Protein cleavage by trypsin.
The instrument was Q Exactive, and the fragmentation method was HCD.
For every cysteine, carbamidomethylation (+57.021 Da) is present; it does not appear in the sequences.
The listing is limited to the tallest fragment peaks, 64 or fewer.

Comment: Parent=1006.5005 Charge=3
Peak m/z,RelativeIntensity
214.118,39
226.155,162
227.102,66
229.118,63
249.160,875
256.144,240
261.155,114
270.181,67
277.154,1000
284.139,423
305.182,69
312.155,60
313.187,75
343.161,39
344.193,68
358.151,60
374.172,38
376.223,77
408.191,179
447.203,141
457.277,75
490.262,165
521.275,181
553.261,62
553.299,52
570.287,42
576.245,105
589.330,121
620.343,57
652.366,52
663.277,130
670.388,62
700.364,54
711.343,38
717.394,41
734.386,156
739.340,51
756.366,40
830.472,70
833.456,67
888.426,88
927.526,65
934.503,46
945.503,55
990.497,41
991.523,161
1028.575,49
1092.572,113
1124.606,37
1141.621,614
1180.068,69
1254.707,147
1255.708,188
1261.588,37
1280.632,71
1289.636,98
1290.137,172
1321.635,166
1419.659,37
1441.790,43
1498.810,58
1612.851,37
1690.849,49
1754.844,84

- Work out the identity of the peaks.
  y(2) +NK at 261.155, y(3) +M[Oxidation] at 408.191, y(4) +L at 521.275, y(5) +V at 620.343, y(6) +N at 734.386, y(7) +V at 833.456, y(8) +T at 934.503, y(9) +G at 991.523, y(10) +T at 1092.572, y(12) +GM at 1280.632, y(16) at 1754.844, y(18)^2 +PK at 990.497, y(21)^2 +YES at 1180.068, y(23)^2 +PW at 1321.635, b(2) +LY at 277.154, b(3) +V at 376.223, y(3)-CH4SO at 344.193, y(4)-CH4SO at 457.277, y(6)-CH4SO at 670.388, y(9)-CH4SO at 927.526, y(10)-CH4SO at 1028.575, y(14)-NH3^2 at 756.366, y(16)-CH4SO at 1690.849, y(23)-CH4SO^2 at 1289.636, a(2) at 249.160, int. VN at 214.118, int. PK at 226.155, int. PE at 227.102, int. PW-CO at 256.144, int. PW at 284.139, int. SPK at 313.187, int. PEF at 374.172, int. PWY at 447.203, int. PWYE at 576.245, int. PWYES at 663.277, int. PKPEFT at 700.364, y(23)-CH4SO^2 isotope at 1290.137

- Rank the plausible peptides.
  #1 LYVPWYESPKPEFTGMTGTVNVLM[Oxidation]NK	firm, 99%
Apparently also in the isolation window: AVVENGWLPVDLQVGQTGK, 2+, precursor 1005.54. Ions: b(3) at 270.181, y(3) at 305.182, y(5) at 490.262, b(6) at 570.287, y(6) at 589.330, y(8) at 830.472, y(9) at 945.503, y(11) at 1141.621, y(12) at 1254.707